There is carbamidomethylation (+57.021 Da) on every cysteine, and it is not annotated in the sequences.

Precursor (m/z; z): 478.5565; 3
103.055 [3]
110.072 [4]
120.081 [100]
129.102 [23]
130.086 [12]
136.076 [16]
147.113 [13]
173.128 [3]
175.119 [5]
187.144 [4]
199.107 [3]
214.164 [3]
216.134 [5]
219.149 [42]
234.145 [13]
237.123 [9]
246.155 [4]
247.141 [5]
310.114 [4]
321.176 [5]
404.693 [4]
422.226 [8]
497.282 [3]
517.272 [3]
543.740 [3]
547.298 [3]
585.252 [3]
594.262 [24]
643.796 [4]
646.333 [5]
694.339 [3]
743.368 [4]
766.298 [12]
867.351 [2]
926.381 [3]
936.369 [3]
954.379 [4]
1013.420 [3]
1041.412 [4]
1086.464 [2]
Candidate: FVTYDRDDTSSK (near certain, 99%)
PTMs: none
Molecular formula: C61H92N16O24
Cleavages seen: 8 of 11
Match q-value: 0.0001
Organism: Dreissena polymorpha
Precursor neutral mass: 1432.648 Da
Order not fixed by the main ion series: Y4-D5, R6-D8
Peaks accounted for: 120.081 -> imm(F), 129.102 -> y1-H2O, 130.086 -> y1-NH3, 136.076 -> imm(Y), 147.113 -> y1, 216.134 -> y2-H2O, 219.149 -> a2, 234.145 -> y2, 247.141 -> b2, 321.176 -> y3, 404.693 -> y7++, 422.226 -> y4, 543.740 -> y9++, 585.252 -> y10-H2O++, 594.262 -> y10++, 643.796 -> y11++, 1086.464 -> y9

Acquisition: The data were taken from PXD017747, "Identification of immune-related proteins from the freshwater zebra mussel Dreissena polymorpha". The biological material was derived from Dreissena polymorpha. Protein digestion was performed with trypsin. Instrument of acquisition: Q Exactive HF.